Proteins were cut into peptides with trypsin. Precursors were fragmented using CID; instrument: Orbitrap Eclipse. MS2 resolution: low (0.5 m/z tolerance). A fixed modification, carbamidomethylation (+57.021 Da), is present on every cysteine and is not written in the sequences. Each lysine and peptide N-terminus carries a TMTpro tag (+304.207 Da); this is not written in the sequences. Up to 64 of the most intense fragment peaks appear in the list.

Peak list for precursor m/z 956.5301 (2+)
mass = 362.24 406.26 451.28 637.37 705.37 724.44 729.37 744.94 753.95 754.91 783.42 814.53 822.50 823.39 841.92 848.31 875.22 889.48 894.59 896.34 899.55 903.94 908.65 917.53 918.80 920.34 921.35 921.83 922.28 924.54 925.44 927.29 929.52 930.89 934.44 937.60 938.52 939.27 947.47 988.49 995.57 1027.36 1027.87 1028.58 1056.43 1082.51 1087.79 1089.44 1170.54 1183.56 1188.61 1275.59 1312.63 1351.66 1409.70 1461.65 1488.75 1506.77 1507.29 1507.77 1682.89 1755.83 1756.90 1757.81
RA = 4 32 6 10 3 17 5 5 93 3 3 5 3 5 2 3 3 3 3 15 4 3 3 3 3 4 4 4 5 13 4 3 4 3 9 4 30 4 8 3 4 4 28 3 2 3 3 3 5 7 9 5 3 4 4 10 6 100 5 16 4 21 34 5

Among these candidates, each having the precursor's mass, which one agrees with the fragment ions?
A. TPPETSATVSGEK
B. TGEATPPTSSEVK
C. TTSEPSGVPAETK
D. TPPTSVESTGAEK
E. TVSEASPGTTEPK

Option A: TPPETSATVSGEK. b and y ions matched in the spectrum: 21 for A, 5 for B, 5 for C, 9 for D and 5 for E.

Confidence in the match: 99%
Fragment assignments: {"406.26": "b1", "451.28": "y1", "637.37": "y3", "705.37": "y11²⁺", "724.44": "y4", "729.37": "b4", "753.95": "y12²⁺", "823.39": "y5", "889.48": "a6", "899.55": "b6-H2O", "917.53": "b6", "924.54": "y6", "925.44": "y6 13C", "947.47": "precursor-H2O²⁺", "988.49": "b7", "995.57": "y7", "1082.51": "y8", "1089.44": "b8", "1170.54": "b9-H2O", "1183.56": "y9", "1188.61": "b9", "1275.59": "b10", "1312.63": "y10", "1409.70": "y11", "1461.65": "b12", "1488.75": "y12-H2O", "1506.77": "y12"}